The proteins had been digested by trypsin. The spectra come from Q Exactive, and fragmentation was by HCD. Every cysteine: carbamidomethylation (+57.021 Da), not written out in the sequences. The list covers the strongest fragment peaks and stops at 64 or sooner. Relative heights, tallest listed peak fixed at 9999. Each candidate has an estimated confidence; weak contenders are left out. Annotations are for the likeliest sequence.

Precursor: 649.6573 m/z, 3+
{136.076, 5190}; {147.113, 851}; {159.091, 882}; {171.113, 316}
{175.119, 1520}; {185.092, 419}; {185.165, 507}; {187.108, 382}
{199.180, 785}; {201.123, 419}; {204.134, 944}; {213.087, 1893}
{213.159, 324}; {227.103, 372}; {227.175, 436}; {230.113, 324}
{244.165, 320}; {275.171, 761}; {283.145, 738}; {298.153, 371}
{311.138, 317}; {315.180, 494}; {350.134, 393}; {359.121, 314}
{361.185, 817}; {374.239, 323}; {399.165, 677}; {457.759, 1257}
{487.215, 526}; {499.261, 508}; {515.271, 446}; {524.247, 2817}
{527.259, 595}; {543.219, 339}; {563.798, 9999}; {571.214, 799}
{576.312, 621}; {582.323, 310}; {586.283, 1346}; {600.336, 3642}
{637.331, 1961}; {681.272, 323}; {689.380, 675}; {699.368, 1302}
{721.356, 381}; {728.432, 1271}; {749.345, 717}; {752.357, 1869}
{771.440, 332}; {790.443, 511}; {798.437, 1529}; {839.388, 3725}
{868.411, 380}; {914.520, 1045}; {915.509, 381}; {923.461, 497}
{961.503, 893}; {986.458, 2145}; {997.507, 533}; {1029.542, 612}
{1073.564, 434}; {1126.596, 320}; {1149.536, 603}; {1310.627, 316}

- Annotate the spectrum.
  y1 +R at 175.119, y3 +AD at 361.185, y4 +Y at 524.247, y5 +I at 637.331, y6 +D at 752.357, y7 +S at 839.388, y8 +F at 986.458, b2 +VL at 213.159, b7 at 699.368, b8 +V at 798.437, b9 +Y at 961.503, b12 +FSD at 1310.627, a2 at 185.165, FSD internal at 350.134, DGGE internal at 359.121, Y immonium at 136.076

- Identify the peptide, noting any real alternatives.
  VLKDGGEVYFSDIYADR (prob. 99%)

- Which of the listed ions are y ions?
  y1, y3, y4, y5, y6, y7 and y8.